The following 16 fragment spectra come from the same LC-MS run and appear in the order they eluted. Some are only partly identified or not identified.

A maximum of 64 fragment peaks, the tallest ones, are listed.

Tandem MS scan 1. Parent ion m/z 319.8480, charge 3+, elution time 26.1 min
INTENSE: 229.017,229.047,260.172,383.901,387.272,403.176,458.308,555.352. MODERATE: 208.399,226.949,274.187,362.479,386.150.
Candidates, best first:
  KGGC[Carbamidomethyl]PAVRL | fairly high, 90%
Mods: carbamidomethylation on C4; Molecular formula: C40H72N14O11S; Bonds covered: 3 of 8; Measured neutral mass: 956.522 Da; Order not fixed by the main ion series: K1-C4, V7-L9
Peak identities: 386.150 (b4-NH3) | 387.272 (y3) | 403.176 (b4) | 458.308 (y4) | 555.352 (y5)

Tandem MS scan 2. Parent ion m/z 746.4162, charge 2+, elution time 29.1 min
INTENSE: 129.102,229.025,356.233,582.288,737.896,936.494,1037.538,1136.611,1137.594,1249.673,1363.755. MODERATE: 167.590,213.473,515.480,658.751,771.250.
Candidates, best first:
  KNIVTPRTPPPSQG | fairly high, 90%
Mods: none; Molecular formula: C65H110N20O20; Bonds covered: 6 of 13; Measured neutral mass: 1490.818 Da; Order not fixed by the main ion series: P6-T8, P9-G14
Peak identities: 356.233 (b3) | 582.288 (y6) | 737.896 (precursor-NH3(2+)) | 936.494 (y9) | 1037.538 (y10) | 1136.611 (y11) | 1249.673 (y12) | 1363.755 (y13)

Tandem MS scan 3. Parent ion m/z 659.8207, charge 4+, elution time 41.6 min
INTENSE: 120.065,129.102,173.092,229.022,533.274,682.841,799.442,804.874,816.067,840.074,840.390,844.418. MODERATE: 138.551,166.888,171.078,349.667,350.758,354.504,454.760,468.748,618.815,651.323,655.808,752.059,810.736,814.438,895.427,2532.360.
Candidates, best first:
  KRSAGDALHEGGGGAEDALGPRDVEAT | fairly high, 90%
Mods: none; Molecular formula: C107H174N36O42; Bonds covered: 10 of 26; Measured neutral mass: 2635.254 Da; Order not fixed by the main ion series: K1-L8, G14-A15, E16-D17, G20-E25
Peak identities: 120.065 (y1) | 173.092 (y2-H2O) | 468.748 (b9(2+)) | 533.274 (b10(2+)) | 618.815 (b13(2+)) | 682.841 (b15(2+)) | 799.442 (b8) | 804.874 (b17(2+)) | 816.067 (b25(3+)) | 840.390 (b18(2+)) | 844.418 (y8)

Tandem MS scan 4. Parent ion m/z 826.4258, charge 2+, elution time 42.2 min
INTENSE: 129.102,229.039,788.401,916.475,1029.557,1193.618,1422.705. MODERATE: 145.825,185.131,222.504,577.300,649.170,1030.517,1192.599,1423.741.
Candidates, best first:
  KTTEYLQPNPAYRA | fairly high, 90%
Mods: none; Molecular formula: C74H114N20O23; Bonds covered: 6 of 13; Measured neutral mass: 1650.837 Da; Order not fixed by the main ion series: K1-T2, T3-E4, P8-N9, P10-A14
Peak identities: 577.300 (y5) | 788.401 (y7) | 916.475 (y8) | 1029.557 (y9) | 1192.599 (y10) | 1422.705 (y12)

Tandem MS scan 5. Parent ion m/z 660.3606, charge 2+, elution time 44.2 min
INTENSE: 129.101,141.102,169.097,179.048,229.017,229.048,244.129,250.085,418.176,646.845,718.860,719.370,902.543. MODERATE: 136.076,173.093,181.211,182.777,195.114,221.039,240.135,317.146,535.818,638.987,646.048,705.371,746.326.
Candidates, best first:
  KKATVFLNPAAC[Carbamidomethyl] | fairly high, 90%
Mods: carbamidomethylation on C12; Molecular formula: C59H98N16O16S; Bonds covered: 3 of 11; Measured neutral mass: 1318.707 Da; Order not fixed by the main ion series: K1-N8, P9-A10
Peak identities: 179.048 (y1) | 240.135 (internal-PAA) | 250.085 (y2) | 418.176 (y4) | 535.818 (b10(2+)) | 902.543 (b8)

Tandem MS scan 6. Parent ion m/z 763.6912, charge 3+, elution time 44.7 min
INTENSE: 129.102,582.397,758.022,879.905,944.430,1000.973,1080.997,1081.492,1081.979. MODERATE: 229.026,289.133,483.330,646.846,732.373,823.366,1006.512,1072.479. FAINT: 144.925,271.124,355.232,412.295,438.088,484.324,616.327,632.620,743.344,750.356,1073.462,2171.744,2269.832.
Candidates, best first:
  KC[Carbamidomethyl]IELC[Carbamidomethyl]C[Carbamidomethyl]GSVKEMRERYA | fairly high, 90%
Mods: carbamidomethylation on C2, carbamidomethylation on C6 and carbamidomethylation on C7; Molecular formula: C93H157N29O30S4; Bonds covered: 5 of 17; Measured neutral mass: 2288.052 Da; Order not fixed by the main ion series: C6-A18
Peak identities: 271.124 (b2-H2O) | 289.133 (b2) | 758.022 (precursor-NH3(3+)) | 823.366 (y13(2+)) | 879.905 (y14(2+)) | 944.430 (y15(2+)) | 1000.973 (y16(2+)) | 1072.479 (y17-NH3(2+)) | 1080.997 (y17(2+)) | 1081.492 (y17(2+) 13C)

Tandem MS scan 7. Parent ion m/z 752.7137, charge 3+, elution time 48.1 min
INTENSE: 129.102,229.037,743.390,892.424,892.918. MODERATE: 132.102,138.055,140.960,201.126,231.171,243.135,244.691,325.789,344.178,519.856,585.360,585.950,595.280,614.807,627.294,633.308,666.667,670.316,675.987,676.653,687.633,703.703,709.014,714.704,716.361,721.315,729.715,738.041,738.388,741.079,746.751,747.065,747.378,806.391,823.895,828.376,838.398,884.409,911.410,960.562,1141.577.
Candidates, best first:
  KLETLSNQNSDC[Carbamidomethyl]KQHIEVL | fairly high, 90%
Mods: carbamidomethylation on C12; Molecular formula: C94H158N28O34S; Bonds covered: 7 of 18; Measured neutral mass: 2255.119 Da; Order not fixed by the main ion series: K1-L5, S6-N9, D11-Q14, I16-E17
Peak identities: 132.102 (y1) | 231.171 (y2) | 585.360 (b5) | 614.807 (y10(2+)) | 823.895 (b14(2+)) | 892.424 (b15(2+)) | 892.918 (b15(2+) 13C) | 1141.577 (y9)

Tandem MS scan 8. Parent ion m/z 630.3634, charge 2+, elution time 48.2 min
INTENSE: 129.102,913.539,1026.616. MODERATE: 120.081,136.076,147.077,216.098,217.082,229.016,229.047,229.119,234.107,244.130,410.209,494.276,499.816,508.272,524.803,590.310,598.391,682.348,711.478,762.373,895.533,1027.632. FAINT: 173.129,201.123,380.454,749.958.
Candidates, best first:
  KKIEVLDSLQS | fairly high, 90%
Mods: none; Molecular formula: C55H98N14O19; Bonds covered: 4 of 10; Measured neutral mass: 1258.712 Da; Order not fixed by the main ion series: K1-V5, D7-S8, Q10-S11
Peak identities: 216.098 (y2-H2O) | 217.082 (y2-NH3) | 234.107 (y2) | 598.391 (b5) | 711.478 (b6) | 895.533 (b8-H2O) | 913.539 (b8) | 1026.616 (b9)

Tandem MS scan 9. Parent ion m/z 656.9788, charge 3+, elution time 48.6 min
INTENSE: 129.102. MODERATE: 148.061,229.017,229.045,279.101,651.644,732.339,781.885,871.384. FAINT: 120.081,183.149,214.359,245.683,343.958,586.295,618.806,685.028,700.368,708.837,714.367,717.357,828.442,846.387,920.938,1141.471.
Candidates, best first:
  KVGGAEGTKLDDDFKEME | fairly high, 90%
Mods: none; Molecular formula: C83H133N21O32S; Bonds covered: 7 of 17; Measured neutral mass: 1967.915 Da; Order not fixed by the main ion series: K1-V2, G3-T8, L10-D12, D13-F14, K15-E16
Peak identities: 120.081 (imm(F)) | 148.061 (y1) | 279.101 (y2) | 586.295 (b12(2+)) | 700.368 (b8) | 708.837 (b14-NH3(2+)) | 717.357 (b14(2+)) | 828.442 (b9) | 871.384 (y16(2+)) | 1141.471 (y9)

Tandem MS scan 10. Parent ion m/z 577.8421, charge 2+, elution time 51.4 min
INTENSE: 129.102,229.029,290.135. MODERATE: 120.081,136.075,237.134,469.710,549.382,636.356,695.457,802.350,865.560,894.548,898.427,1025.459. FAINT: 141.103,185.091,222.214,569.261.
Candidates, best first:
  KKPLDIGLPSS | low, 60%
Measured neutral mass: 1153.670 Da
Peak identities: 290.135 (y3) | 695.457 (b6) | 865.560 (b8)

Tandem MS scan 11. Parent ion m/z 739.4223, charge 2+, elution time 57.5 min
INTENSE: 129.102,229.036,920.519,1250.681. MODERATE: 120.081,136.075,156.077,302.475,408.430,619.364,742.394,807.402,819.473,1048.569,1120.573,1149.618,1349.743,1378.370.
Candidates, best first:
  KVTTQTSLPLFRS | high, 99%
Mods: none; Molecular formula: C66H112N18O20; Bonds covered: 7 of 12; Measured neutral mass: 1476.830 Da; Order not fixed by the main ion series: S7-L8, P9-S13
Peak identities: 120.081 (imm(F)) | 619.364 (y5) | 819.473 (y7) | 920.519 (y8) | 1048.569 (y9) | 1149.618 (y10) | 1250.681 (y11) | 1349.743 (y12)

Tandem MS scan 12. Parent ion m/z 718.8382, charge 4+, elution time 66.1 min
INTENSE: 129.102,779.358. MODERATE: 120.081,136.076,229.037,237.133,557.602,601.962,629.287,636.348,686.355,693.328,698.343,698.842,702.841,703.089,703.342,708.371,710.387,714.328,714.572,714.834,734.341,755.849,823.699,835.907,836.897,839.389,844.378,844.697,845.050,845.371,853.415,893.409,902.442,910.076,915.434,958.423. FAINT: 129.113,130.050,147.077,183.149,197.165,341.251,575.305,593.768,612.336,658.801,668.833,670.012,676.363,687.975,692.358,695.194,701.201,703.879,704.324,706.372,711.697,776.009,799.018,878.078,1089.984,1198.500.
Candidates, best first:
  KIVHAFDM[Oxidation]EDLGDKAVYC[Carbamidomethyl]RC[Carbamidomethyl]WRS | fairly high, 90%
Mods: oxidation on M8, carbamidomethylation on C18 and carbamidomethylation on C20; Molecular formula: C124H190N36O37S3; Bonds covered: 10 of 22; Measured neutral mass: 2871.324 Da; Order not fixed by the main ion series: I2-V3, A5-D7, M8-E9, G12-D13, V16-S23
Peak identities: 120.081 (imm(F)) | 129.113 (imm(R)) | 136.076 (imm(Y)) | 341.251 (b3) | 557.602 (y13(3+)) | 593.768 (y8(2+)) | 629.287 (y9(2+)) | 687.975 (y16(3+)) | 693.328 (y10(2+)) | 702.841 (precursor-CH4SO(4+)) | 703.089 (precursor-CH4SO(4+) 13C) | 703.342 (precursor-CH4SO(4+) 13C2) | 714.328 (precursor-H2O(4+)) | 714.572 (precursor-NH3(4+)) | 779.358 (y12(2+)) | 799.018 (y19(3+)) | 835.907 (y13(2+)) | 844.697 (y20(3+)) | 893.409 (y14(2+)) | 915.434 (y22(3+))

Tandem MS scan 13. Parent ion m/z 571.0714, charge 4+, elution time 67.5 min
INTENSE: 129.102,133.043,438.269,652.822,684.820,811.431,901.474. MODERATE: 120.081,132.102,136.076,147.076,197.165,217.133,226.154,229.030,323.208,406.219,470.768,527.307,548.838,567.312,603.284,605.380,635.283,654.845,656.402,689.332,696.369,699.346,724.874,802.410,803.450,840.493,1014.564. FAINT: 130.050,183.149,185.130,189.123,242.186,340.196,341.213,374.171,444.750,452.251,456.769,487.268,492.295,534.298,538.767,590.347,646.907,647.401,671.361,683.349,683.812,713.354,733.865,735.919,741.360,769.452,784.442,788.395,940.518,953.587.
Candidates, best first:
  KKVEDAKIAILTC[Carbamidomethyl]PFEPPKP | fairly high, 90%
Mods: carbamidomethylation on C13; Molecular formula: C105H173N25O29S; Bonds covered: 9 of 19; Measured neutral mass: 2280.256 Da; Order not fixed by the main ion series: V3-A9, T12-C13, P18-P20
Peak identities: 120.081 (imm(F)) | 129.102 (b2(2+)) | 133.043 (imm(C(cam))) | 226.154 (y2-H2O) | 323.208 (y3-H2O) | 341.213 (y3) | 374.171 (internal-PFE) | 406.219 (y7(2+)) | 438.269 (y4) | 452.251 (internal-EPPK) | 492.295 (b9(2+)) | 548.838 (b10(2+)) | 567.312 (y5) | 605.380 (b11(2+)) | 696.369 (y6-H2O) | 735.919 (b13(2+)) | 784.442 (b14(2+)) | 811.431 (y7)

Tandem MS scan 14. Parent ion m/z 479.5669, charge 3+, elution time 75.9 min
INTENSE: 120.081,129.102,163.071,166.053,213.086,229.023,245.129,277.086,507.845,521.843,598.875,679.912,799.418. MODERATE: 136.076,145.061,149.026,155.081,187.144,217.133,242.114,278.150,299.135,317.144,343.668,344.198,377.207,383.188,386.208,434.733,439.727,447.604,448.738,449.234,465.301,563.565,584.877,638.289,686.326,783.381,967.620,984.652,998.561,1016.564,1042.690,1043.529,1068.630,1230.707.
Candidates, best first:
  KGHEFSIPFVEM[Oxidation] | fairly high, 90%
Mods: oxidation on M12; Molecular formula: C66H97N15O19S; Bonds covered: 5 of 11; Measured neutral mass: 1435.679 Da; Order not fixed by the main ion series: K1-S6, V10-E11
Peak identities: 120.081 (imm(F)) | 166.053 (y1) | 277.086 (y2-H2O) | 343.668 (b6(2+)) | 344.198 (internal-PFV) | 439.727 (b8-H2O(2+)) | 448.738 (b8(2+)) | 638.289 (y5) | 686.326 (b6) | 799.418 (b7) | 1043.529 (b9)

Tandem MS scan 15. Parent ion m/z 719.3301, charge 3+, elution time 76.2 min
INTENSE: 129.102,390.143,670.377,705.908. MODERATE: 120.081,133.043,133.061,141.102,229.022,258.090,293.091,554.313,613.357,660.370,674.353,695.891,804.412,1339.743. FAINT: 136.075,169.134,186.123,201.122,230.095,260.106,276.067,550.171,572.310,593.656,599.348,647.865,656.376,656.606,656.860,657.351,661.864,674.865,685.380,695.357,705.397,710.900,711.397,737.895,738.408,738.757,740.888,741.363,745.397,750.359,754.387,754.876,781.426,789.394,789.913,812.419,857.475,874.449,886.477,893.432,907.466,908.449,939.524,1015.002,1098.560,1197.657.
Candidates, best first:
  KNLTDLGKFC[Carbamidomethyl]GLC[Carbamidomethyl]VC[Carbamidomethyl]PC[Carbamidomethyl]N | fairly high, 90%
Mods: carbamidomethylation on C10, carbamidomethylation on C13, carbamidomethylation on C15 and carbamidomethylation on C17; Molecular formula: C89H146N26O28S4; Bonds covered: 8 of 17; Measured neutral mass: 2154.968 Da; Order not fixed by the main ion series: K1-D5, G7-L12
Peak identities: 120.081 (imm(F)) | 133.043 (imm(C(cam))) | 133.061 (y1) | 276.067 (y2-NH3) | 293.091 (y2) | 390.143 (y3) | 550.171 (y4) | 572.310 (b5) | 674.353 (b12(2+)) | 685.380 (b6) | 754.387 (b13(2+))

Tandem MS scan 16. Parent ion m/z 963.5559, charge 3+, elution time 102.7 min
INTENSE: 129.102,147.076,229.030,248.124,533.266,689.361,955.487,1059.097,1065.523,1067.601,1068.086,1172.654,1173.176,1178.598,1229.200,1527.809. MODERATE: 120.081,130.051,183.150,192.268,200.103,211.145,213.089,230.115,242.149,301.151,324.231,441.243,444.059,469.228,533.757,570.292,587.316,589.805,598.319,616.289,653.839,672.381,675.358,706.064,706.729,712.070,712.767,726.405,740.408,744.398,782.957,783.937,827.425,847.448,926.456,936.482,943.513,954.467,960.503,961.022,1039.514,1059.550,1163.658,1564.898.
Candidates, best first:
  KVLVAQHDVYKGLLPEELTPLILATQ | low, 60%
Measured neutral mass: 2887.646 Da
Peak identities: 130.051 (y1-NH3) | 147.076 (y1) | 211.145 (b2-NH3) | 230.115 (y2-H2O) | 248.124 (y2) | 301.151 (y3-H2O) | 324.231 (b3-NH3) | 469.228 (internal-LPEE) | 726.405 (b13(2+)) | 782.957 (b14(2+)) | 1059.097 (b19-NH3(2+)) | 1067.601 (b19(2+)) | 1163.658 (b21-H2O(2+)) | 1172.654 (b21(2+)) | 1229.200 (b22(2+)) | 1564.898 (b14)

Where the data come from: The sample was obtained from Homo sapiens. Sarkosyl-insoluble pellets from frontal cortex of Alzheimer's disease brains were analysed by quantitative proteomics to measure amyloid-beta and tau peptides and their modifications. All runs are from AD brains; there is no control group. Conditions of this sample: material: frontal cortex; clinical group: Alzheimer's disease. Enzyme used for proteolysis: Lys-N. Mass spectrometer Orbitrap Eclipse, fragmentation HCD.